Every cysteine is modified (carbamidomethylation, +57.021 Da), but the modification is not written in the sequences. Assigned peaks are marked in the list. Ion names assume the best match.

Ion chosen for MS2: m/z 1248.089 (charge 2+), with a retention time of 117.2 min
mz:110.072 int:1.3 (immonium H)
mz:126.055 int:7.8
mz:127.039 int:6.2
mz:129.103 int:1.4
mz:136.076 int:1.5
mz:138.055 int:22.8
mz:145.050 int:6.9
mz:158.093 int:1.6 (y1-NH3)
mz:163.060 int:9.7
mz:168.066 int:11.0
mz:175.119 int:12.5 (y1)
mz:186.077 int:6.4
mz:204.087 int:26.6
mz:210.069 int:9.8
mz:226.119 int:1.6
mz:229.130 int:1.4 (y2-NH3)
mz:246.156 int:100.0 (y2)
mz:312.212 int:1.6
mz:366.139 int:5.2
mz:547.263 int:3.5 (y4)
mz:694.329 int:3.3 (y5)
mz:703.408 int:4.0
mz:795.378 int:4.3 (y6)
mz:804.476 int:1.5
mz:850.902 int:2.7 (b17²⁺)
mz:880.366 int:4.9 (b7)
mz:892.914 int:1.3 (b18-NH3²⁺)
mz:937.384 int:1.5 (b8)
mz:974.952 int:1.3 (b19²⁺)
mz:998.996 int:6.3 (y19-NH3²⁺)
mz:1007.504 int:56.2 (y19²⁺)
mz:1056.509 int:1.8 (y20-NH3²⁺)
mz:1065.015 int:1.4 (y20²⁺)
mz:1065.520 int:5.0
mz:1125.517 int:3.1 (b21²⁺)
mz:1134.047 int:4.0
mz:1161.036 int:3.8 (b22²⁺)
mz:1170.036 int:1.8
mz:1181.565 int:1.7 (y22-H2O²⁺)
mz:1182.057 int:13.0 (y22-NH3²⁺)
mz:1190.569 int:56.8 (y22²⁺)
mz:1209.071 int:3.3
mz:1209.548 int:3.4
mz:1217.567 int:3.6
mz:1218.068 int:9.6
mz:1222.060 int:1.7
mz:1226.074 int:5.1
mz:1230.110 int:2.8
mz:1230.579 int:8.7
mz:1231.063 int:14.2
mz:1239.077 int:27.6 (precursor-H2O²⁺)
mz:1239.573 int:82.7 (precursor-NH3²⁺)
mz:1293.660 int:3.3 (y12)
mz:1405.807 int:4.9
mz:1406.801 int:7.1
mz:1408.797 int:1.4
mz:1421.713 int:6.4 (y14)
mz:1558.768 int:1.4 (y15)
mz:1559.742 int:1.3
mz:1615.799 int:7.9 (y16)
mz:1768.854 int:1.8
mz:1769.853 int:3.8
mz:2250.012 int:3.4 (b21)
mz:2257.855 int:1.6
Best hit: DNHDNQRGHGAGGASILTFWDAR
Reliability: confident, 99%
Backbone bonds with an ion: 12 of 22
Measured neutral mass: 2494.163 Da
Order not shown by the fragments: N2-H3, N5-R7, G10-A11, G12-L17, W20-D21

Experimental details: The biological source of the sample is Homo sapiens. Sample details: material: stimulated saliva; extract: LysC and trypsin digest; method: nano-LC C18 reversed phase, Q Exactive HF, top12 DDA HCD. Peptide fragmentation: HCD.